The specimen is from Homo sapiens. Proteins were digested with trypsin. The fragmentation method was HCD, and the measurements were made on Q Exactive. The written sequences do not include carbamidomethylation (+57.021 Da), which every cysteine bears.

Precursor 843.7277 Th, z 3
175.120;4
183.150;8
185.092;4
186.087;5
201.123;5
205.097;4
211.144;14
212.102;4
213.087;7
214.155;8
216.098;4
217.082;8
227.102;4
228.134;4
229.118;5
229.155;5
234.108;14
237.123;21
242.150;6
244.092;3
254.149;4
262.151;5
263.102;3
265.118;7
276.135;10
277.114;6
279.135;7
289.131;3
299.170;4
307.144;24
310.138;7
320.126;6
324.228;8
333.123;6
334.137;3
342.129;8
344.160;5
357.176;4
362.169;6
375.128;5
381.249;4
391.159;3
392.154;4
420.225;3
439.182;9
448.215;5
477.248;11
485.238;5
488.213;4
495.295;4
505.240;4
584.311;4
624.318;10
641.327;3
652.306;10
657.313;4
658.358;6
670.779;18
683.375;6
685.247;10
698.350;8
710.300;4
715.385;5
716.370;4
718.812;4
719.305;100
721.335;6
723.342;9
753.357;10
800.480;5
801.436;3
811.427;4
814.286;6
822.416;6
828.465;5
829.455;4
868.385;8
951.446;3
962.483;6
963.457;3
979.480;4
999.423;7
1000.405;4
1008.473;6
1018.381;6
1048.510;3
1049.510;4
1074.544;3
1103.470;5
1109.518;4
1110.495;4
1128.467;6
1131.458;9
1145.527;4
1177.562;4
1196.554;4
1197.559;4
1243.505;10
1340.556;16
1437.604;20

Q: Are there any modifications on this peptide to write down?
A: No.

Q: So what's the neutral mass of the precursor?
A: Take the m/z, subtract 1.00728, multiply what remains by 3, and you get 2528.161 Da.

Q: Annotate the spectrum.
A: 307.144 y2, 420.225 y3, 477.248 y4, 624.318 y5, 753.357 y6, 868.385 y7, 999.423 y8, 1128.467 y9, 1243.505 y10, 1340.556 y11, 670.779 y11^2, 1437.604 y12, 719.305 y12^2, 723.342 y19^3, 265.118 b2, 362.169 b3, 979.480 b9, 289.131 y2-H2O, 710.300 y12-H2O^2, 344.160 b3-H2O, 237.123 a2, 183.150 internal PL-CO, 185.092 internal PD-CO, 205.097 internal FG, 211.144 internal PL, 213.087 internal PD, 310.138 internal PPD, 324.228 internal PLI, 334.137 internal EFG, 342.129 internal PDE, 381.249 internal PLIG, 392.154 internal GNYG, 439.182 internal PPDE, 448.215 internal IGNY, 495.295 internal PLIGN, 658.358 internal PLIGNY, 685.247 internal PPDEMD

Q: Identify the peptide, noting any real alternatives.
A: TYPLIGNYGIPPDEMDEFGLCK
Confidence: confident, 99%
Close rivals: none